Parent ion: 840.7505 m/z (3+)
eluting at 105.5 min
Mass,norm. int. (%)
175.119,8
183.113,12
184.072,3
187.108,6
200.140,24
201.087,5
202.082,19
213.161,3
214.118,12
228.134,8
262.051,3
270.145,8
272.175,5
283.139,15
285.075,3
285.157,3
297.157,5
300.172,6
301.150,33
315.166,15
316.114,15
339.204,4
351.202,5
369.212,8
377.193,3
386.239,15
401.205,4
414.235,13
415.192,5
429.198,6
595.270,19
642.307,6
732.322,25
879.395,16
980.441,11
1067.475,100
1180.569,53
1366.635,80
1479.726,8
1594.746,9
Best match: VSNIVGGVAEDIWISTFHSMCVR
Assignment confidence: 99%
Calculated mass: 2519.2301 Da; Cleavages seen: 14 of 22; Species: Priestia megaterium; Measured neutral mass: 2519.230 Da; Residues whose order the peaks leave open: V1-S2, V5-E10, S19-M20, C21-V22
Identified fragments: 175.119 y(1); 184.072 internal-SN-H2O; 187.108 b(2); 200.140 internal-NI-CO; 201.087 internal-AE; 202.082 internal-SN; 213.161 internal-IV; 214.118 internal-VGG; 228.134 internal-NI; 272.175 internal-IW-CO; 283.139 b(3)-H2O; 285.157 internal-GGVA; 297.157 internal-SNI-H2O; 300.172 internal-IW; 301.150 b(3); 315.166 internal-SNI; 316.114 internal-AED; 377.193 y(3); 386.239 a(4); 414.235 b(4); 429.198 internal-AEDI; 595.270 y(5); 732.322 y(6); 879.395 y(7); 980.441 y(8); 1067.475 y(9); 1180.569 y(10); 1366.635 y(11); 1479.726 y(12); 1594.746 y(13)

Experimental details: Sample: Priestia megaterium NBRC 15308 = ATCC 14581. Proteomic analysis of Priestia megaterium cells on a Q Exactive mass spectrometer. The protease used was trypsin. Spectra from Q Exactive.